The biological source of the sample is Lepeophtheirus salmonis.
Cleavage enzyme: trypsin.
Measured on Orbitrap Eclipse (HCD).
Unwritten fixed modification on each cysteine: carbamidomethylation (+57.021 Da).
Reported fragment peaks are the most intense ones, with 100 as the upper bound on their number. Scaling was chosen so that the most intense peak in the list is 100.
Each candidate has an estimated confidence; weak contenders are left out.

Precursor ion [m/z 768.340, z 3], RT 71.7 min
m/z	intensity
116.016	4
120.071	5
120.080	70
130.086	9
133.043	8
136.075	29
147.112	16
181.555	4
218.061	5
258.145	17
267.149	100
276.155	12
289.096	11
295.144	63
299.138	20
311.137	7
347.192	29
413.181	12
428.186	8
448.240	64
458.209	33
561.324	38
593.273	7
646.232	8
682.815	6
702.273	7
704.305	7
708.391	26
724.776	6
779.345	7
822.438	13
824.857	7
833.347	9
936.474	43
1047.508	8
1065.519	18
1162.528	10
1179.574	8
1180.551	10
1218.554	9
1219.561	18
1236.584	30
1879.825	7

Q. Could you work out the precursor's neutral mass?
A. Result 2301.998 Da; calc: (m/z − 1.00728) × 3.

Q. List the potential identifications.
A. FFYYTGCQGNENNFLTAEK
Certainty: very high, 99%

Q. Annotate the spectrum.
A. 120.08 (imm. F), 130.09 (y1-NH3), 133.04 (imm. C(cam)), 136.08 (imm. Y), 147.11 (y1), 218.06 (int. GC), 258.15 (y2-H2O), 267.15 (a2), 276.16 (y2), 289.10 (int. CQ), 295.14 (b2), 311.14 (int. FY), 347.19 (y3), 448.24 (y4), 458.21 (b3), 561.32 (y5), 704.31 (b5-H2O), 708.39 (y6), 779.35 (b6), 822.44 (y7), 936.47 (y8), 1047.51 (y9-H2O), 1065.52 (y9), 1162.53 (y10-NH3), 1219.56 (y11-NH3), 1236.58 (y11)